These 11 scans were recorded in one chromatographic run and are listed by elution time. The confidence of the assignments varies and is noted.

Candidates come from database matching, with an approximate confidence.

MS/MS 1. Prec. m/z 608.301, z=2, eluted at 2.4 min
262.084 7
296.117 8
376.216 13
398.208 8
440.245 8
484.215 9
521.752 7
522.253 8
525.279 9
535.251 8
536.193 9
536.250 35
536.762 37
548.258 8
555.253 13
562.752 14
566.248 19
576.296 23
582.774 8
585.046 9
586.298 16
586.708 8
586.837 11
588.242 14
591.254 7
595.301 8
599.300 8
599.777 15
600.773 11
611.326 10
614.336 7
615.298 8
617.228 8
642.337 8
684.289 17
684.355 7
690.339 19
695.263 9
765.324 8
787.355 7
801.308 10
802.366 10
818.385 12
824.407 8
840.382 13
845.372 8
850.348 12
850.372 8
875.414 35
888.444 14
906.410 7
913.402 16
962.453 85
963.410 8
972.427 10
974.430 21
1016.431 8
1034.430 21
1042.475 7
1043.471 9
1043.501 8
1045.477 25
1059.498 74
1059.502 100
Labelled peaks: 376.216 y3 | 576.296 y5 | 690.339 y6 | 818.385 y7 | 875.414 y8 | 962.453 y9 | 1059.502 y10 | 398.208 b4 | 840.382 b8 | 1042.475 y10-NH3 | 521.752 y10-NH3^2 | 599.300 parent-H2O^2 | 599.777 parent-NH3^2 | 484.215 int. PSGQN | 555.253 int. PSGQNA | 522.253 y10-NH3^2 iso1 | 1043.471 y10-NH3 iso1
Possible peptides:
1. [+57.0215]-VPSGQNAETQK, 85%
2. something unlisted, 15%
Order not shown by the fragments: A7-E8, T9-K11

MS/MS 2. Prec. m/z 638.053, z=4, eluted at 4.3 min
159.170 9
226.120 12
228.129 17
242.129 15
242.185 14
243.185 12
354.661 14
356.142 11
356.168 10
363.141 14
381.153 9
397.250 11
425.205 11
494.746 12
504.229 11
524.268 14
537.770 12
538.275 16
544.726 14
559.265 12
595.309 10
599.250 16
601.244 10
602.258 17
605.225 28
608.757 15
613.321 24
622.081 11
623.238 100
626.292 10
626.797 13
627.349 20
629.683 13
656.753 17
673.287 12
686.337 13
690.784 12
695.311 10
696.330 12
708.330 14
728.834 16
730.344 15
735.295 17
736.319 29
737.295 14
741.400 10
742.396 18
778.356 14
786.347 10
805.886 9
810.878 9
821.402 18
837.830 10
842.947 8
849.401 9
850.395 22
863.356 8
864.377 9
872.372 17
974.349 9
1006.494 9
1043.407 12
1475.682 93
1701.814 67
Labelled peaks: 397.250 y3 | 613.321 y5 | 741.400 y6 | 1006.494 y8 | 1475.682 y12 | 623.238 b5 | 736.319 b6 | 849.401 b7 | 425.205 b7^2 | 537.770 b9^2 | 242.185 y2-H2O | 595.309 y5-H2O | 494.746 y8-H2O^2 | 605.225 b5-H2O | 821.402 a7 | 381.153 int. DQH
Possible peptides:
1. TC[+57.0215]HSHLLPQPQEDQHQDTHLK, 90%
Order not shown by the fragments: T1-H5, P8-Q9, P10-D13, Q14-H15, D17-T18, H19-K21

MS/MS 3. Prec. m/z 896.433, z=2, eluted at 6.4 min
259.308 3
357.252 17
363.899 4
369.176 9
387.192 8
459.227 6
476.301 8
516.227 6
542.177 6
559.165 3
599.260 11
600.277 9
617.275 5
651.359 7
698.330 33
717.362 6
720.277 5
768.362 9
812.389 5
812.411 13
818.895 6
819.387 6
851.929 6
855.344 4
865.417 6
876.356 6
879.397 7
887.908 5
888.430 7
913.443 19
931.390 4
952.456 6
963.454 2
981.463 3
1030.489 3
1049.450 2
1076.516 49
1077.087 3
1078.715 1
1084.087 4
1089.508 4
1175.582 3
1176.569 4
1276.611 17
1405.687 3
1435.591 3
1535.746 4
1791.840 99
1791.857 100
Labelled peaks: 357.252 y3 | 812.411 y7 | 913.443 y8 | 1076.516 y9 | 1175.582 y10 | 1276.611 y11 | 1405.687 y12 | 387.192 b3 | 516.227 b4 | 617.275 b5 | 879.397 b7 | 1435.591 b12 | 369.176 b3-H2O | 599.260 b5-H2O | 698.330 b6-H2O | 887.908 parent-NH3^2 | 1791.857 parent
Possible peptides:
1. [+57.0215]-VTEETVYTC[+57.0215]TGHPLK, 60%
2. VTE[+57.0215]ETVYTC[+57.0215]TGHPLK, 10%
3. something unlisted, 30%
The fragments leave the site open.

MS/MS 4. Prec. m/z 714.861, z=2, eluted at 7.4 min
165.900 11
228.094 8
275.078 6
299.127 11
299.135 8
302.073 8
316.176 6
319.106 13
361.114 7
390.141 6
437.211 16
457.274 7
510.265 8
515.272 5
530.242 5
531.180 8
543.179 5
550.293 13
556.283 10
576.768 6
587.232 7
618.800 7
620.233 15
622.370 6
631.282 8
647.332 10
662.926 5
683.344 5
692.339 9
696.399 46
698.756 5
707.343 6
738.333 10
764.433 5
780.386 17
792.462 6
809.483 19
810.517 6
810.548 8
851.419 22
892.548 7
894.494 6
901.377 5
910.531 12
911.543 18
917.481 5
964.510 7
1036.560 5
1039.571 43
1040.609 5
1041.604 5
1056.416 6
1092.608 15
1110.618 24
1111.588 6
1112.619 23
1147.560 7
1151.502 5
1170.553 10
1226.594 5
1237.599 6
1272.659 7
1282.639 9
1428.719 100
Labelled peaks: 696.399 y6 | 809.483 y7 | 910.531 y8 | 1039.571 y9 | 1110.618 y10 | 319.106 b2 | 390.141 b3 | 620.233 b5 | 792.462 y7-NH3 | 1092.608 y10-H2O | 901.377 b8-H2O | 1151.502 b10-H2O | 361.114 int. C[+57.0215]AE | 437.211 int. LGEH
Possible peptides:
1. [+57.0215]-TC[+57.0215]AETLGEHIIK, 35%
2. something unlisted, 65%

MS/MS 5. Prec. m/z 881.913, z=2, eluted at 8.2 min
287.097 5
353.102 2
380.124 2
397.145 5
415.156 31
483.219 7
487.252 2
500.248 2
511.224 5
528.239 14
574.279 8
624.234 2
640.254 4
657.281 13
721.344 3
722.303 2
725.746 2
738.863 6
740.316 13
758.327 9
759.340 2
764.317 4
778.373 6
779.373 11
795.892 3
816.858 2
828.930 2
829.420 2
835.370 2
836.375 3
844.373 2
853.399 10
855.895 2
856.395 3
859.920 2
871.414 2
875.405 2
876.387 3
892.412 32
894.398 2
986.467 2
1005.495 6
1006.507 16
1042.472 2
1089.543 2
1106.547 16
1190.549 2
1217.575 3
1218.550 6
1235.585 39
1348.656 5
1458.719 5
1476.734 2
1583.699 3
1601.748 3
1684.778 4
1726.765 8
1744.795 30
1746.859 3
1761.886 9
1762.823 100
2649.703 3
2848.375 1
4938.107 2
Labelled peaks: 1005.495 y8 | 1106.547 y9 | 1235.585 y10 | 528.239 b4 | 657.281 b5 | 758.327 b6 | 1217.575 y10-H2O | 1218.550 y10-NH3 | 640.254 b5-NH3 | 740.316 b6-H2O | 500.248 a4 | 1762.823 parent
Possible peptides:
1. [+57.0215]-QVENETRDKSENEK, 40%
2. something unlisted, 60%

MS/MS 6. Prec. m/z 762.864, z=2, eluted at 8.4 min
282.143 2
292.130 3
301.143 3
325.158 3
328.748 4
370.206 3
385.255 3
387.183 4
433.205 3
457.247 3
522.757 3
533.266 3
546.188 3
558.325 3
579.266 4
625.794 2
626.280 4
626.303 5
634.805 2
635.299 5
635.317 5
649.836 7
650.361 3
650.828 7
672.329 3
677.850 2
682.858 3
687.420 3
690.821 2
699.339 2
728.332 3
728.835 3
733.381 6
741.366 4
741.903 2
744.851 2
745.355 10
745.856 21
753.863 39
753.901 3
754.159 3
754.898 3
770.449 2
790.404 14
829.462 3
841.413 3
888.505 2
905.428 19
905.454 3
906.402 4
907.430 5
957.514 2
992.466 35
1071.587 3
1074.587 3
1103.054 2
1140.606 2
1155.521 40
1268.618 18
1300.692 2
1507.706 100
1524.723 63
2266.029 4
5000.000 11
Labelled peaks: 733.381 y6 | 790.404 y7 | 905.428 y8 | 992.466 y9 | 1155.521 y10 | 1268.618 y11 | 634.805 y11^2 | 370.206 b3 | 533.266 b4 | 385.255 y3-NH3 | 625.794 y11-H2O^2 | 626.303 y11-NH3^2 | 753.863 parent-H2O^2 | 1524.723 parent
Possible peptides:
1. QQIYSDGSDEVKR, 99%
Order not shown by the fragments: S8-R13

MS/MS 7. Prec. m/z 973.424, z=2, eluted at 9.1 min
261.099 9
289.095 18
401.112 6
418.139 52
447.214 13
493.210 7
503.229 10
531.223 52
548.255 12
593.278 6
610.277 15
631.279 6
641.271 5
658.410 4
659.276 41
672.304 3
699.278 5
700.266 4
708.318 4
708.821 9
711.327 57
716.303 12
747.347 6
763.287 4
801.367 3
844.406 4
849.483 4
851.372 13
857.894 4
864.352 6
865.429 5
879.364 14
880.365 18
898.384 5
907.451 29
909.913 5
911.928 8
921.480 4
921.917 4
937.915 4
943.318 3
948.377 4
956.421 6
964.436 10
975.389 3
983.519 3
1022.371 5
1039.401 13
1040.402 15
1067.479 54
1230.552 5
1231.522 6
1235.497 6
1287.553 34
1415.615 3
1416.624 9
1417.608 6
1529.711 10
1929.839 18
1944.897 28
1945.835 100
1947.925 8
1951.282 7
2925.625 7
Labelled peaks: 447.214 y4 | 610.277 y5 | 711.327 y6 | 907.451 y8 | 1067.479 y9 | 1230.552 y10 | 1287.553 y11 | 1415.615 y12 | 708.318 y12^2 | 289.095 b2 | 418.139 b3 | 531.223 b4 | 659.276 b5 | 716.303 b6 | 879.364 b7 | 1039.401 b8 | 1235.497 b10 | 641.271 b5-H2O | 699.278 b6-NH3 | 1022.371 b8-NH3 | 261.099 a2 | 503.229 a4 | 851.372 a7 | 964.436 parent-H2O^2 | 1945.835 parent | 1040.402 b8 iso1
Possible peptides:
1. [+57.0215]-C[+57.0215]AELQGYC[+57.0215]PVTYQDGK, 75%
2. something unlisted, 25%

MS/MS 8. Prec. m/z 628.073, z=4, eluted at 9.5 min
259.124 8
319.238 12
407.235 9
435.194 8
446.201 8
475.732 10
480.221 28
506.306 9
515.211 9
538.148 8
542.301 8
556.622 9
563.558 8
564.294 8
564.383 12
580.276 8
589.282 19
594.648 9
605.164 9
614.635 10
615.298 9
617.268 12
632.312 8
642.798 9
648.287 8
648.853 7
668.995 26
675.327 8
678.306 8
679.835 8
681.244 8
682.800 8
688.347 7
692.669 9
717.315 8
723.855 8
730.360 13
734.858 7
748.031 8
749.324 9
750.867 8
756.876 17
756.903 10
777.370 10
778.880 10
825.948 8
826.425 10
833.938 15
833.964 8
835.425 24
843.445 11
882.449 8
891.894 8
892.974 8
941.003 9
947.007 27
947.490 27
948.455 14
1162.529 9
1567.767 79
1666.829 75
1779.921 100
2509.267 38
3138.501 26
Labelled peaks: 506.306 y4 | 1567.767 y14 | 1666.829 y15 | 1779.921 y16 | 947.007 y17^2 | 480.221 b4 | 617.268 b5 | 730.360 b6 | 843.445 b7 | 589.282 a5 | 2509.267 parent
Possible peptides:
1. [+57.0215]-HDVAHLIVGHRPGENEGQAFLR, 20%
2. H[+57.0215]DVAHLIVGHRPGENEGQAFLR, 10%
3. HD[+57.0215]VAHLIVGHRPGENEGQAFLR, 5%
4. something unlisted, 65%
The fragments leave the site open.

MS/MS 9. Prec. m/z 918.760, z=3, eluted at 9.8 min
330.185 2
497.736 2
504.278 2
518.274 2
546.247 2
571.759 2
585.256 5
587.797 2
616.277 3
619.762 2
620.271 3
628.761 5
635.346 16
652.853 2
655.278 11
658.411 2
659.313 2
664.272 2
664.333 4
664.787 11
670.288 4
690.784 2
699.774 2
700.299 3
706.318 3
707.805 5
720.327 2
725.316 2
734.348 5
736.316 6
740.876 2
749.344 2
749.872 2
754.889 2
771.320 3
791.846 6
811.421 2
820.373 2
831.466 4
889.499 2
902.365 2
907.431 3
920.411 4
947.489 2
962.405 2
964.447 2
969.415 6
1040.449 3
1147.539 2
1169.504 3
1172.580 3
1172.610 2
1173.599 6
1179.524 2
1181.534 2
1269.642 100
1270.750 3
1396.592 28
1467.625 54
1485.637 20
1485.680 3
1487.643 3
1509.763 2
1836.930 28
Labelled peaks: 831.466 y7 | 1172.580 y10 | 1269.642 y11 | 749.872 y14^2 | 771.320 b7 | 969.415 b9 | 1040.449 b10 | 1169.504 b11 | 585.256 b11^2 | 628.761 b12^2 | 707.805 b14^2 | 1485.637 b15 | 791.846 b16^2 | 962.405 b19^2 | 504.278 y4-NH3 | 740.876 y14-H2O^2 | 619.762 b12-H2O^2 | 655.278 b13-H2O^2 | 1396.592 b14-H2O | 1467.625 b15-H2O
Possible peptides:
1. [+57.0215]-AGDGRPC[+57.0215]PTAESASAPPEDPNVNFLK, 20%
2. AGD[+57.0215]GRPC[+57.0215]PTAESASAPPEDPNVNFLK, 10%
3. something unlisted, 70%
The fragments leave the site open.

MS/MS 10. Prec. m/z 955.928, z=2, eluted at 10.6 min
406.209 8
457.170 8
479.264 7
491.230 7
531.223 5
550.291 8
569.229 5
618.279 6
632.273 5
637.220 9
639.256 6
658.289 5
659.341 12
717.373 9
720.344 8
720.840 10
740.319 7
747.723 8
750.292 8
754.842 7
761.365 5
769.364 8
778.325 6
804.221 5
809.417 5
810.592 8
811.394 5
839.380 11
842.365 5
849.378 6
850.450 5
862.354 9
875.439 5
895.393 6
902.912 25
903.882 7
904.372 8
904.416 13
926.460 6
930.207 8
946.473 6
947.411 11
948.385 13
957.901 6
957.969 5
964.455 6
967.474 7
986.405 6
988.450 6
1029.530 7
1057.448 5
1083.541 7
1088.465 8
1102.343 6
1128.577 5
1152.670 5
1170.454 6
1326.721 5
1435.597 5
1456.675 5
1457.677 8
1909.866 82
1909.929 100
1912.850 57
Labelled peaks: 479.264 y4 | 550.291 y5 | 964.455 y9 | 1456.675 y13 | 569.229 b5 | 946.473 y9-H2O | 947.411 parent-NH3^2 | 1457.677 y13 iso1
Possible peptides:
1. AYGYNSQYDEAVAQFGK, 75%
2. something unlisted, 25%

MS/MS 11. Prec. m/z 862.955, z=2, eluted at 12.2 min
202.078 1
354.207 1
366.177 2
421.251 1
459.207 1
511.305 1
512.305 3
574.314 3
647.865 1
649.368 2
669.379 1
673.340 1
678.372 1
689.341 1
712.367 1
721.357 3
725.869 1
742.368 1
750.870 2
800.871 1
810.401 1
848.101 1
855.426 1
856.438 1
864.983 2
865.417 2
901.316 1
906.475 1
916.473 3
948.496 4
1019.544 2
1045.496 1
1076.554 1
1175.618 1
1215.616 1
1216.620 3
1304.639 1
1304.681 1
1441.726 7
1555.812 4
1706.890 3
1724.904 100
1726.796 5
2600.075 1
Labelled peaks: 948.496 y8 | 1076.554 y9 | 1175.618 y10 | 1304.639 y11 | 1441.726 y12 | 721.357 y12^2 | 421.251 b3 | 649.368 b5 | 906.475 b7 | 1019.544 b8 | 689.341 y6-NH3 | 712.367 y12-H2O^2 | 1724.904 parent
Possible peptides:
1. [+57.0215]-LLHEVQELTTEVEK, 30%
2. something unlisted, 70%

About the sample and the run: Material from Mus musculus was analysed. The sample: material: sperm; genotype: wild type; extract: urea lysate, trypsin digest. The proteins had been digested by trypsin. Mass spectrometer used: timsTOF Pro.